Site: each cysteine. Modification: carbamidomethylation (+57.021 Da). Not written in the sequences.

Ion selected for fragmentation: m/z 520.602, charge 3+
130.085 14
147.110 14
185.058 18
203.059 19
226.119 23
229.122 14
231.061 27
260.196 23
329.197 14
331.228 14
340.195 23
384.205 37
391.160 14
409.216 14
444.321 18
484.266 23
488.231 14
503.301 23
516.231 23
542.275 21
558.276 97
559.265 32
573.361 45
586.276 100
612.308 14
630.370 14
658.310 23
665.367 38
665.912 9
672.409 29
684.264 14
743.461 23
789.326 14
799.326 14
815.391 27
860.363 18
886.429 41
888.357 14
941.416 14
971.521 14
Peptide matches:
- DDATREEAVELALK [0.99]
Modified residues: none
Calculated monoisotopic mass: 1558.7839 Da
Explained intensity: 23%
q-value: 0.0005
Taxon: Arabidopsis thaliana
Measured neutral mass: 1558.784 Da
Peak annotations:
130.085 14 y1-NH3+
147.110 14 n/a
185.058 18 n/a
203.059 19 n/a
226.119 23 n/a
229.122 14 n/a
231.061 27 b2+
260.196 23 y2+
329.197 14 n/a
331.228 14 y3+
340.195 23 n/a
384.205 37 n/a
391.160 14 n/a
409.216 14 n/a
444.321 18 y4+
484.266 23 n/a
488.231 14 n/a
503.301 23 n/a
516.231 23 n/a
542.275 21 n/a
558.276 97 n/a
559.265 32 n/a
573.361 45 y5+
586.276 100 n/a
612.308 14 n/a
630.370 14 n/a
658.310 23 n/a
665.367 38 y12++
665.912 9 n/a
672.409 29 n/a
684.264 14 n/a
743.461 23 y7+
789.326 14 n/a
799.326 14 b7-H2O+
815.391 27 n/a
860.363 18 n/a
886.429 41 n/a
888.357 14 b8+
941.416 14 n/a
971.521 14 n/a

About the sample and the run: Species of origin: Arabidopsis thaliana. The sample was digested using trypsin. Spectrometer: TripleTOF 5600.